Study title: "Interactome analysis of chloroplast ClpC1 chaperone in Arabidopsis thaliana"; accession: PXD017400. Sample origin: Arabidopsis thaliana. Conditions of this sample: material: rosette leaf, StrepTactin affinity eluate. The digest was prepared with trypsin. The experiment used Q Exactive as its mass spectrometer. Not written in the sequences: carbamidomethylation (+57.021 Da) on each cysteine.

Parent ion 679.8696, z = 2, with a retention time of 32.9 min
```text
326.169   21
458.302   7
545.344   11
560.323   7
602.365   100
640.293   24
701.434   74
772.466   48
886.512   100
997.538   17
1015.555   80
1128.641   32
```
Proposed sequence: ETLENAVGSIGIR 0.99
Mass error: +3.3 ppm
Cleavages seen: 8 of 12
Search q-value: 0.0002
Residues whose order the peaks leave open: E1-T2, I10-R13
Peak assignments: 326.17 is b(3)-H2O, 458.30 is y(4), 545.34 is y(5), 602.37 is y(6), 640.29 is b(6)-H2O, 701.43 is y(7), 772.47 is y(8), 886.51 is y(9), 997.54 is y(10)-H2O, 1015.56 is y(10), 1128.64 is y(11)